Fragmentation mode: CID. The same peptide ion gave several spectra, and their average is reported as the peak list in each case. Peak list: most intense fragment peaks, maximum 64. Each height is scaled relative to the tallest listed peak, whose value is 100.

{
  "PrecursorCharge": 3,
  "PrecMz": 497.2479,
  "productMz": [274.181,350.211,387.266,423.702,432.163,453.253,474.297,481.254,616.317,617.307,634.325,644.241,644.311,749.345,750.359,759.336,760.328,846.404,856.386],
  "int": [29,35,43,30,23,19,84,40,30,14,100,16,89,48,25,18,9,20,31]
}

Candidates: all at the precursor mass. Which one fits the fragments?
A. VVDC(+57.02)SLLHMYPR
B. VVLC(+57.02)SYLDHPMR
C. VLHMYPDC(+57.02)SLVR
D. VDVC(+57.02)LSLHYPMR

Option C: VLHMYPDC(+57.02)SLVR.

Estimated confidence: confident, 99%
Fragment matches:
* 274.181 = y2 +VR
* 387.266 = y3 +L
* 474.297 = y4 +S
* 634.325 = y5 +C(+57.02)
* 749.345 = y6 +D
* 846.404 = y7 +P
* 423.702 = y7^2
* 350.211 = b3 +VLH
* 481.254 = b4 +M
* 644.311 = b5 +Y
* 856.386 = b7 +PD
* 616.317 = y5-H2O
* 617.307 = y5-NH3
* 453.253 = a4
* 432.163 = internal HMY
* 750.359 = y6 M+1